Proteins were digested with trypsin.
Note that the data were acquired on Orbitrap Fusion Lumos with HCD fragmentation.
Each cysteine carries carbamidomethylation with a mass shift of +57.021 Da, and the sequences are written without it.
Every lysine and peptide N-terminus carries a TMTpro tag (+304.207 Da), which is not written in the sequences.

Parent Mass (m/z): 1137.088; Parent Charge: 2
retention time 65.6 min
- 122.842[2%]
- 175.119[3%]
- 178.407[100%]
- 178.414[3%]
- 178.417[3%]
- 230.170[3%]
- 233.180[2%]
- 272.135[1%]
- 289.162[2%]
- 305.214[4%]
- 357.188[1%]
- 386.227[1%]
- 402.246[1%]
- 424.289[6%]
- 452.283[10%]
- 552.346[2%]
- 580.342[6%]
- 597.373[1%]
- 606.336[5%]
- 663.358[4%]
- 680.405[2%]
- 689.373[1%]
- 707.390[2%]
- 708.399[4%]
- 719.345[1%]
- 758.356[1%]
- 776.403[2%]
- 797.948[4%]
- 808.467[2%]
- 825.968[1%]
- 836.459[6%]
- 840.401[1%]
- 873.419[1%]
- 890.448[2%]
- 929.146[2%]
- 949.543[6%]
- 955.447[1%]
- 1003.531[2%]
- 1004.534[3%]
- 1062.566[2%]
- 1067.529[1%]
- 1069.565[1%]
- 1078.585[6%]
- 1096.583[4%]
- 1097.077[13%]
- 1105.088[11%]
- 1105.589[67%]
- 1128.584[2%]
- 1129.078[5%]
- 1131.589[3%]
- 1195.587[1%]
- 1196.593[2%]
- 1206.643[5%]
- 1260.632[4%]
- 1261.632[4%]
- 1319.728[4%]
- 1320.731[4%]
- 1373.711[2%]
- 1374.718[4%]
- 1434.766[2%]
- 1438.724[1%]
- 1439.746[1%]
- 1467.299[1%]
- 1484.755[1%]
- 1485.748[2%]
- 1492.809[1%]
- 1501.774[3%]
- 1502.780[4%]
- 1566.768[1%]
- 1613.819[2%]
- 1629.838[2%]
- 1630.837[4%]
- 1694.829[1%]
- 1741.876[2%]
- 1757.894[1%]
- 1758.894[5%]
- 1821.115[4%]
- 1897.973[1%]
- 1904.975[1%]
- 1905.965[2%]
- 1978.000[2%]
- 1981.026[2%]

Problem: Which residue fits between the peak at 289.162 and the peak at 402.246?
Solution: Gap of 113.084 observed, consistent with residue mass 113.084 for leucine or isoleucine (L/I).

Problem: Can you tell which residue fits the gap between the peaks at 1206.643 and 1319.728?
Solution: The separation is 113.085, consistent with leucine or isoleucine (L/I) at residue mass 113.084.

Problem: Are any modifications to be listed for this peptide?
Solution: Yes, the peptide bears oxidation on M11.

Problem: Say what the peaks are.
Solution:
y1 +R 175.119
y2 +N 289.162
y3 +I 402.246
y5 +GF 606.336
y7 +SM[Oxidation] 840.401
y9 +LN 1067.529
y10 +Q 1195.587
b1 +F 452.283
b2 +Q 580.342
b3 +Q 708.399
b4 +Q 836.459
b5 +L 949.543
b6 +E 1078.585
b7 +Q 1206.643
b8 +L 1319.728
y2-NH3 272.135
y6-CH4SO 689.373
y7-CH4SO 776.403
y8-CH4SO 890.448
y9-CH4SO 1003.531
y10-CH4SO 1131.589
y11-CH4SO 1260.632
y12-CH4SO 1373.711
y13-CH4SO 1501.774
y14-CH4SO 1629.838
y15-CH4SO 1757.894
b10-H2O 1502.780
a1 424.289
a2 552.346
a3 680.405
a4 808.467
precursor-CH4SO++ 1105.088
precursor-NH3++ 1128.584
intact tag 305.214
y11-CH4SO isotope 1261.632
b8 isotope 1320.731
y14-CH4SO isotope 1630.837

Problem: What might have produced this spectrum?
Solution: FQQQLEQLNSM[Oxidation]GFINR, high